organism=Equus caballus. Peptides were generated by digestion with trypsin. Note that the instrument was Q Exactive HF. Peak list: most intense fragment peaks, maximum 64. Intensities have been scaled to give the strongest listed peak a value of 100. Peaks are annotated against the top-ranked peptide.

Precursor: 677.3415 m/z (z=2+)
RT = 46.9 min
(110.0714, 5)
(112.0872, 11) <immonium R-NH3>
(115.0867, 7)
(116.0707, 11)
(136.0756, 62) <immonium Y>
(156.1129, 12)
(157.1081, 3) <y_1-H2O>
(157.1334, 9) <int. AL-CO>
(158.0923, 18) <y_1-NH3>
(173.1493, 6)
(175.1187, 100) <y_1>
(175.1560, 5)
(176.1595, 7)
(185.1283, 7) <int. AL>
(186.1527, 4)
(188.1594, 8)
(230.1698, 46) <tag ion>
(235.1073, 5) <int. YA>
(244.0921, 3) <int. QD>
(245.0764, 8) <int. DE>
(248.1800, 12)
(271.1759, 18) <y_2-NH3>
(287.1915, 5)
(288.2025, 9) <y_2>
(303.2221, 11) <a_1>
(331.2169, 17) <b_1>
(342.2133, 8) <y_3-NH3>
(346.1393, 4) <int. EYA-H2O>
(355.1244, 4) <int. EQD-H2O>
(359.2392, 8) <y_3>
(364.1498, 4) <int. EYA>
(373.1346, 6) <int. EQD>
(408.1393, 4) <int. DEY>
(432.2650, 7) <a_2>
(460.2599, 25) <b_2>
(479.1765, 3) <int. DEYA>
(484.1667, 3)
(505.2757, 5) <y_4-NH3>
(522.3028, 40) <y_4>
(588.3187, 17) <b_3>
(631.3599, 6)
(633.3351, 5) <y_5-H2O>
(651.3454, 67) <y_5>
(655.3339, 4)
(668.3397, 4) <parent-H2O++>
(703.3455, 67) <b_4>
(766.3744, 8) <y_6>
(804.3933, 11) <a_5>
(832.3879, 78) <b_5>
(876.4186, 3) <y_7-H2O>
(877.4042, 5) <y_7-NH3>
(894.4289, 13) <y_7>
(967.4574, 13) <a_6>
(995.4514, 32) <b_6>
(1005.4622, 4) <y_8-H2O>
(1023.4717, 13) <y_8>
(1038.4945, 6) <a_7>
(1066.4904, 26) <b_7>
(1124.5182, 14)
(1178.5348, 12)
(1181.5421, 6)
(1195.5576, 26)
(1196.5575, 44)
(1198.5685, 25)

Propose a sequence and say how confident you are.
- (+229.16)-TEQDEYALR: high

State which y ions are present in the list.
y1, y2, y3, y4, y5, y6, y7 and y8.